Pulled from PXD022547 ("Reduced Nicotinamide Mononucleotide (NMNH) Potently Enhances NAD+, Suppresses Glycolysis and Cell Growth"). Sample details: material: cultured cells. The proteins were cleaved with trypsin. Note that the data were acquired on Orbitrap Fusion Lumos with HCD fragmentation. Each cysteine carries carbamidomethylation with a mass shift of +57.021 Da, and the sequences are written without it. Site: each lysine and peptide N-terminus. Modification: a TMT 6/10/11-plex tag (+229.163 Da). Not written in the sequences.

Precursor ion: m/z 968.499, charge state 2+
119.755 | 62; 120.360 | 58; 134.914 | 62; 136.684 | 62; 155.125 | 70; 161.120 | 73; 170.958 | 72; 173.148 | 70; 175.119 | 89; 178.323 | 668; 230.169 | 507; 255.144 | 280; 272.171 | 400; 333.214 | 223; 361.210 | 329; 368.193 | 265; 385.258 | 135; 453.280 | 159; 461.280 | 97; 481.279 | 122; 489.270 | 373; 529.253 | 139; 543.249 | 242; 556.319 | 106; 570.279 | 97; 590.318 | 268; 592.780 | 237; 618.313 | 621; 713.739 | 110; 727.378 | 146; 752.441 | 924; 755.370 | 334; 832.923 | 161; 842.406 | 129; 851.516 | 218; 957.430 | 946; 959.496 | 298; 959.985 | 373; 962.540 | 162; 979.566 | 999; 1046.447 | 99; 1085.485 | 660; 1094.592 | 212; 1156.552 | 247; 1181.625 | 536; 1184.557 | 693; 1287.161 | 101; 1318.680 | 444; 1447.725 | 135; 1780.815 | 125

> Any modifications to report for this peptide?
Negative.

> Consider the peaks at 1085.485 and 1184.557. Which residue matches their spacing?
Between the peaks lies a gap of 99.072, matching valine (V), for which the residue mass is 99.068.

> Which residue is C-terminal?
Arginine [R].

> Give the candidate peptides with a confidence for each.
{"MQEHSDQVPVGNIPR": "high"}

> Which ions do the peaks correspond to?
y_9 at 979.566 | b_6 at 957.430 | y_7 at 752.441 | b_8 at 1184.557 | b_7 at 1085.485 | b_3 at 618.313 | y_11 at 1181.625 | tag ion at 230.169 | y_12 at 1318.680 | y_2 at 272.171 | b_2 at 489.270 | precursor-NH3^2 at 959.985 | b_4 at 755.370 | b_1 at 361.210 | precursor-H2O^2 at 959.496 | y_2-NH3 at 255.144 | a_3 at 590.318 | int. PVGN at 368.193 | b_7^2 at 543.249 | b_8^2 at 592.780 | a_1 at 333.214 | y_8 at 851.516 | y_10 at 1094.592 | y_9-NH3 at 962.540 | b_13^2 at 832.923 | a_4 at 727.378 | y_13 at 1447.725 | y_3 at 385.258 | b_5 at 842.406 | int. PVGNI at 481.279 | y_5 at 556.319 | a_2 at 461.280 | y_1 at 175.119

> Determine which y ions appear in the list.
y1, y2, y3, y5, y7, y8, y9, y10, y11, y12 and y13.

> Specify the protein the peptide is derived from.
DNA replication licensing factor MCM7 (MCM7, P33993), residues 237 to 251.